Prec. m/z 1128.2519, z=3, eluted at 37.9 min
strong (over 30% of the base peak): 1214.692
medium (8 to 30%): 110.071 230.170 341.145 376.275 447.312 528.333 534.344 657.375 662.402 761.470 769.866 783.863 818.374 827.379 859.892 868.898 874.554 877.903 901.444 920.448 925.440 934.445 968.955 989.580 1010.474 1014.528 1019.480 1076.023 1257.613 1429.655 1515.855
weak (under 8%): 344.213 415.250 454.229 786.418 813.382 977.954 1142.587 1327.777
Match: [TMT6plex]-NALEEDIQDGDHSTLSTIPQDLVQSAK[TMT6plex] [0.99]
Calculated mass: 3381.7306 Da | Error: +1.0 ppm | Share of listed intensity explained: 90% | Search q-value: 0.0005 | Protein: nicotinate-nucleotide diphosphorylase (carboxylating) (nadC, A0A411DR94) | Order not fixed by the main ion series: G10-D11, P19-Q20
Matched peaks: imm. H at 110.071; cleaved tag at 230.170; int. PQD at 341.145; b1 at 344.213; y1 at 376.275; b2 at 415.250; y2 at 447.312; int. IPQD at 454.229; b3 at 528.333; y3 at 534.344; b4 at 657.375; y4 at 662.402; y5 at 761.470; b12 2+ at 783.863; b5 at 786.418; b13-H2O 2+ at 818.374; b13 2+ at 827.379; b14-H2O 2+ at 868.898; y6 at 874.554; b14 2+ at 877.903; b6 at 901.444; b15-H2O 2+ at 925.440; b15 2+ at 934.445; b16-H2O 2+ at 968.955; b16 2+ at 977.954; y7 at 989.580; b7 at 1014.528; b17-H2O 2+ at 1019.480; b18-H2O 2+ at 1076.023; b8 at 1142.587; y9 at 1214.692; b9 at 1257.613; y10 at 1327.777; b11 at 1429.655; y12 at 1515.855

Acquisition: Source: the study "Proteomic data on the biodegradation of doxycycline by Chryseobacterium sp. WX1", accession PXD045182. The sample is from Chryseobacterium sp. P567. Experimental condition: strain: WX1; material: cells; time: 24 h; medium: doxycycline degradation medium. Digestion was done with trypsin. These are HCD spectra acquired on Orbitrap Exploris 480.